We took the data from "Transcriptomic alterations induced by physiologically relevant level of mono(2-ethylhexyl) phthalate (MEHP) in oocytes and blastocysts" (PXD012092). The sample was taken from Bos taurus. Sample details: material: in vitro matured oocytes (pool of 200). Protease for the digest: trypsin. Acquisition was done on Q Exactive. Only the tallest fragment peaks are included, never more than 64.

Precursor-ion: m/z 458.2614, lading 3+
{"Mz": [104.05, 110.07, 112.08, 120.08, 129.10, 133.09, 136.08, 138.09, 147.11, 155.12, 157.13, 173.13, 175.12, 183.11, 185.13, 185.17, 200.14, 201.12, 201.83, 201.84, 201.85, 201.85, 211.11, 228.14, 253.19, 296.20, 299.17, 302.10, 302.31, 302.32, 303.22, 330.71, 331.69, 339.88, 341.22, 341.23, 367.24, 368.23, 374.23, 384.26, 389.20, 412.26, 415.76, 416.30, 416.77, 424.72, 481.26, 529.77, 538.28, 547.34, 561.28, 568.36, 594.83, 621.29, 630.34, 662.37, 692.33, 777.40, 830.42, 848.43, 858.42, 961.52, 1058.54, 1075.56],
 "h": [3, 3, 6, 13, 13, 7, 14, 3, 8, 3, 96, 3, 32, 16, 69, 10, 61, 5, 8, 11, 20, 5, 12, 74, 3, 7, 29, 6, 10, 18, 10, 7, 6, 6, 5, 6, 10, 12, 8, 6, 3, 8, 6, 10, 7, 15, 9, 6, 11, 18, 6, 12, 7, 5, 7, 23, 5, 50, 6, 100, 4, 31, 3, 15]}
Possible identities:
1. LALNIADDMLKR: firm
PTMs: none
Theoretical neutral mass: 1371.7544 Da
Cleavages seen: 11 of 11
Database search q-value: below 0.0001
Protein: 2-amino-3-ketobutyrate coenzyme A ligase, mitochondrial (GCAT, Q0P5L8)
Location: 358-369
Organism: Bos taurus
Annotated peaks:
  104.05 imm M
  157.13 a_2
  175.12 y_1
  185.13 b_2
  200.14 y_3-17^2+
  228.14 int LN
  299.17 int ALN
  302.10 int ADD
  303.22 y_2
  331.69 y_5^2+
  341.22 int LNI
  384.26 a_4
  389.20 y_6^2+
  412.26 b_4
  416.30 y_3
  424.72 y_7^2+
  481.26 y_8^2+
  529.77 y_9-17^2+
  538.28 y_9^2+
  547.34 y_4
  594.83 y_10^2+
  630.34 y_11^2+
  662.37 y_5
  777.40 y_6
  830.42 y_7-18
  848.43 y_7
  961.52 y_8
  1058.54 y_9-17
  1075.56 y_9